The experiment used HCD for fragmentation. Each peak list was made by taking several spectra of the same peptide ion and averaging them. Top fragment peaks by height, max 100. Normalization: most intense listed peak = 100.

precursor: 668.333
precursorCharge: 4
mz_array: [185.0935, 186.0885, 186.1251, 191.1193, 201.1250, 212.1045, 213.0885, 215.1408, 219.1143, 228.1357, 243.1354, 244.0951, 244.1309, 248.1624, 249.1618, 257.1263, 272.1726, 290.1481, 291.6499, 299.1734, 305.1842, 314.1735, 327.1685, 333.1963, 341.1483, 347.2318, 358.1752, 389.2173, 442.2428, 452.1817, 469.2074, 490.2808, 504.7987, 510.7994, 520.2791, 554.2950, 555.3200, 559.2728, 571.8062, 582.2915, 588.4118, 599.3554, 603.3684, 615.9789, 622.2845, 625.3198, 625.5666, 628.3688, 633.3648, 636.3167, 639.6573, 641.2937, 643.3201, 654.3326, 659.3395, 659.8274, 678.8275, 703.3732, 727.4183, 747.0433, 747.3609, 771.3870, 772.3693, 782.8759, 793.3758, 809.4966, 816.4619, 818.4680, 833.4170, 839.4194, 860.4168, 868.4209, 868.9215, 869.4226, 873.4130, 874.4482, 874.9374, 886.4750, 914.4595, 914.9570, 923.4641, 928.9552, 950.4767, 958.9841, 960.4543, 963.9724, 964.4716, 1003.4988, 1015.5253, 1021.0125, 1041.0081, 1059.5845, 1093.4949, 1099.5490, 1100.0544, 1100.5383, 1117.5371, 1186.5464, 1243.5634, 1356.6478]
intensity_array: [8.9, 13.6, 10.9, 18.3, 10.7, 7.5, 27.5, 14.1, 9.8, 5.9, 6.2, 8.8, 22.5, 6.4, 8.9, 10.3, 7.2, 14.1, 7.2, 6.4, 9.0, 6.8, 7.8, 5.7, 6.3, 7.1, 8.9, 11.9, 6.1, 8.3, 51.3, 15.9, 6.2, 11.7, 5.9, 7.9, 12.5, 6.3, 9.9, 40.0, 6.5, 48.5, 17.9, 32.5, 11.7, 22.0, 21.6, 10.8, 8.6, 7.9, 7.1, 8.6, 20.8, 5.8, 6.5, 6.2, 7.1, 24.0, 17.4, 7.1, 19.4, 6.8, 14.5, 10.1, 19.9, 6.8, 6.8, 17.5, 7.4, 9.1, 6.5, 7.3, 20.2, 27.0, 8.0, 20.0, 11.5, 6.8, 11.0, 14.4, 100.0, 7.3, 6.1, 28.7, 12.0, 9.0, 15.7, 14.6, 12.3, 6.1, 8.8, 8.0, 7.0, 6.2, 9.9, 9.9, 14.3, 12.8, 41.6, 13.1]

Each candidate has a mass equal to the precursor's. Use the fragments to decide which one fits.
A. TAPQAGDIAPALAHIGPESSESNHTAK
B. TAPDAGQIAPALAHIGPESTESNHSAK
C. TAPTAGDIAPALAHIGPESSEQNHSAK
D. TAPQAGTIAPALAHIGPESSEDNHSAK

TAPDAGQIAPALAHIGPESTESNHSAK, choice B. Count of matched b and y ions: 18 for A, 21 for B, 3 for C and 3 for D.

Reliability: very high, 99%
Labelled peaks: 305.1842 = y(3), 442.2428 = y(4), 643.3201 = y(6), 772.3693 = y(7), 873.4130 = y(8), 1186.5464 = y(11), 1243.5634 = y(12), 622.2845 = y(12)^2, 1356.6478 = y(13), 678.8275 = y(13)^2, 747.3609 = y(14)^2, 782.8759 = y(15)^2, 839.4194 = y(16)^2, 874.9374 = y(17)^2, 923.4641 = y(18)^2, 615.9789 = y(18)^3, 958.9841 = y(19)^2, 639.6573 = y(19)^3, 1015.5253 = y(20)^2, 833.4170 = y(25)^3, 625.3198 = y(25)^4, 641.2937 = b(7), 201.1250 = y(2)-NH3, 914.4595 = y(18)-H2O^2, 914.9570 = y(18)-NH3^2, 950.4767 = y(19)-NH3^2, 1099.5490 = y(22)-NH3^2, 244.0951 = int DAG, 257.1263 = int AGQ, 299.1734 = int GQI, 341.1483 = int PDAG, 469.2074 = int PDAGQ, 490.2808 = int PALAH, 582.2915 = int PDAGQI, 603.3684 = int PALAHI, 625.5666 = y(25)^4+i, 1100.0544 = y(22)-NH3^2+i, 1100.5383 = y(22)-NH3^2+2i